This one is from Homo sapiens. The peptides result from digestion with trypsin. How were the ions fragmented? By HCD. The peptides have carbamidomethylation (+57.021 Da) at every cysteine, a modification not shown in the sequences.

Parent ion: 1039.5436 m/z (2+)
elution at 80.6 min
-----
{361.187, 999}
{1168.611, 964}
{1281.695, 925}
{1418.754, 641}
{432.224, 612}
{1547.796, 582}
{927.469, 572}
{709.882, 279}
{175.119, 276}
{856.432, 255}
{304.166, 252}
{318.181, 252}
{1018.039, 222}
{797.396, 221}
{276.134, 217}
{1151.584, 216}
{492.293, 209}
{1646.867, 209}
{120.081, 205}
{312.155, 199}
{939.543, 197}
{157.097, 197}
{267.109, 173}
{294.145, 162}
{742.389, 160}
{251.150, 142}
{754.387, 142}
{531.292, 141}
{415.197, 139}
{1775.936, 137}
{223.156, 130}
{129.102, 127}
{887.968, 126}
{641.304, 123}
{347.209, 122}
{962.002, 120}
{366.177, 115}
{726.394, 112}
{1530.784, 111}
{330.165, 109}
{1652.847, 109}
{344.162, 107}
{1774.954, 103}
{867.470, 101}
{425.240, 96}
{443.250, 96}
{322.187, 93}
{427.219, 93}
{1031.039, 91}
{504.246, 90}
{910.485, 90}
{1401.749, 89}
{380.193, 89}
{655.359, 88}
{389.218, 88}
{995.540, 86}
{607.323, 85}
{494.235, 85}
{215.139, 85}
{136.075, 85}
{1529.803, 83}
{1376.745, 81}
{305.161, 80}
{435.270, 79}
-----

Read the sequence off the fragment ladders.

Converting the precursor at m/z 1039.5436 (2+) to neutral mass gives 2077.073 Da.

y series, C-terminal end first, starting from the mass of water plus a proton (19.018):
y1 175.119: +156.101 = R
y2 322.187: +147.068 = F
y3 435.270: +113.083 = L/I
y4 492.293: +57.023 = G
y5 655.359: +163.066 = Y
y6 742.389: +87.030 = S
y7 856.432: +114.043 = N
y8 927.469: +71.037 = A
y10 1168.611: +241.142 = a gap consistent with L/I + Q
y11 1281.695: +113.084 = L/I
y12 1418.754: +137.059 = H
y13 1547.796: +129.042 = E
y14 1646.867: +99.071 = V
MH+ - last y ion: 431.21 = a gap (residues unknown)

b-ion ladder, read starting at the N-terminus, from a single proton (1.007):
b? 157.097: +156.090 = a gap consistent with R, or G + V
b? 304.166: +147.069 = F
b? 361.187: +57.021 = G
b? 432.224: +71.037 = A
b? 531.292: +99.068 = V
b? 797.396: +266.104 = a gap consistent with E + H
b? 910.485: +113.089 = L/I

These steps get as far as (156.090 Da)FGAVEHL(241.142 Da)ANSYGLFR, leaving the gaps open. Mass does not tell L from I, so L stands for either.

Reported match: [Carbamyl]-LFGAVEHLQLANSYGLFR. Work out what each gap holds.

- [Carbamyl]-L: calculated 156.090, observed 156.090
- QL: calculated 241.143, observed 241.142
The whole peptide comes to 2077.075 Da, against 2077.073 measured.

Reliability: very strong
Peak assignments:
imm F 120.081
a1 129.102
imm Y 136.075
b1 157.097
y1 175.119
internal-HL-28 223.156
internal-HL 251.150
internal-EH 267.109
internal-FGA 276.134
b2 304.166
y2-17 305.161
internal-GLF 318.181
y2 322.187
b3 361.187
internal-VEH 366.177
internal-EHL 380.193
b4 432.224
y3 435.270
y4 492.293
b5 531.292
y5 655.359
y12^2 709.882
y6 742.389
b7 797.396
y7 856.432
y16^2 887.968
b8 910.485
y8 927.469
precursor-17^2 1031.039
y10-17 1151.584
y10 1168.611
y11 1281.695
y12 1418.754
y13-17 1530.784
y13 1547.796
y14 1646.867